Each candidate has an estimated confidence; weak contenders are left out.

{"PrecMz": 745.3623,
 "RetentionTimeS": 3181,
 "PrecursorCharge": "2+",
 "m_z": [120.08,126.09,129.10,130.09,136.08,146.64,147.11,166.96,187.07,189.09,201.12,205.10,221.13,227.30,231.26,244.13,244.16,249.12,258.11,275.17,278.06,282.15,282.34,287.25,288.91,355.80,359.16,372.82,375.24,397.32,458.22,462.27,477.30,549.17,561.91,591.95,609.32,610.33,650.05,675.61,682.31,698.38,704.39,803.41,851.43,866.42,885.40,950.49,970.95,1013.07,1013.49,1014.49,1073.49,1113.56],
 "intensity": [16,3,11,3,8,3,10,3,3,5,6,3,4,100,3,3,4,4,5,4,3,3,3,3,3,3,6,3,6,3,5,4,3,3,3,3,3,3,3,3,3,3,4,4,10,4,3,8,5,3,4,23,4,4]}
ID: STSTVYM[Oxidation]ELSSLR, 0.99
Mods: oxidation on M7 | Chemical formula: C62H104N16O24S | Calculated mass: 1488.7130 Da | Backbone bonds with an ion: 7 of 12 | From protein: Immunoglobulin heavy variable 1-46 (IGHV1-46, P01743) | Position in protein: 94-106 | Peptide ends: one end was not made by the enzyme
Peaks accounted for: 375.24: y3, 462.27: y4, 704.39: y6, 851.43: y7, 1014.49: y8, 1113.56: y9, 189.09: b2, 950.49: y8-64, 258.11: b3-18, 359.16: b4-18, 458.22: b5-18, 136.08: immonium Y

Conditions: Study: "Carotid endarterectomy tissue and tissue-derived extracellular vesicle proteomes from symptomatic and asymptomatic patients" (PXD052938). The sample material stems from Homo sapiens. Peptides were produced with trypsin as the protease. Instrument: Orbitrap Exploris 480, HCD.